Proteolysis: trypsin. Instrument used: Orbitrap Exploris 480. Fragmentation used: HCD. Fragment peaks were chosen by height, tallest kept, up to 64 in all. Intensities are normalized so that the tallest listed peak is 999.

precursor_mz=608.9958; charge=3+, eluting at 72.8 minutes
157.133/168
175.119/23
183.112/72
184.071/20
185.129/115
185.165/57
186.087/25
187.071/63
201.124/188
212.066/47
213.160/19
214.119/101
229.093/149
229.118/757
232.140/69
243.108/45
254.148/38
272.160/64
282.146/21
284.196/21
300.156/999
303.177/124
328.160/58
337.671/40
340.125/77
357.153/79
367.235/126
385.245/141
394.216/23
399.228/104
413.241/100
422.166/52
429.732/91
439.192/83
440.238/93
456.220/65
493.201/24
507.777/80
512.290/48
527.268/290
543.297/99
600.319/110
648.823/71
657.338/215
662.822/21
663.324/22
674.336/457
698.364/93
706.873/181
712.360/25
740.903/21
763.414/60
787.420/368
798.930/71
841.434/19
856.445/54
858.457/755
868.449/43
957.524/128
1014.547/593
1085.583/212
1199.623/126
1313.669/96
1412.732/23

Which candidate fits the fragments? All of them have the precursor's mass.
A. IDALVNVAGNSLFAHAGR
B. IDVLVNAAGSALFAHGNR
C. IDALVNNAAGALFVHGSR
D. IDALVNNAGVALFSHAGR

D: IDALVNNAGVALFSHAGR.

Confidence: 99%
Identified fragments:
m/z 300.156: b3
m/z 229.118: b2
m/z 858.457: y8
m/z 1014.547: y10
m/z 674.336: y6
m/z 787.420: y7
m/z 527.268: y5
m/z 657.338: y13++
m/z 1085.583: y11
m/z 201.124: a2
m/z 706.873: y14++
m/z 157.133: int. AL-CO
m/z 229.093: int. NN
m/z 385.245: a4
m/z 957.524: y9
m/z 1199.623: y12
m/z 303.177: y3
m/z 185.129: int. AL
m/z 600.319: y12++
m/z 214.119: int. VN
m/z 413.241: b4
m/z 543.297: y11++
m/z 1313.669: y13
m/z 698.364: y14-NH3++
m/z 440.238: y4
m/z 429.732: y8++
m/z 507.777: y10++
m/z 357.153: int. NNAG
m/z 648.823: y13-NH3++
m/z 798.930: y16++
m/z 232.140: y2
m/z 272.160: a3
m/z 187.071: int. DA
m/z 763.414: y15++
m/z 328.160: int. VNN
m/z 185.165: int. LV-CO
m/z 856.445: y17++
m/z 243.108: int. NAG
m/z 868.449: b9
m/z 337.671: y6++
m/z 186.087: int. NA
m/z 394.216: y7++
m/z 1412.732: y14
m/z 175.119: y1
m/z 282.146: b3-H2O
m/z 284.196: int. ALV
m/z 213.160: int. LV
m/z 841.434: y8-NH3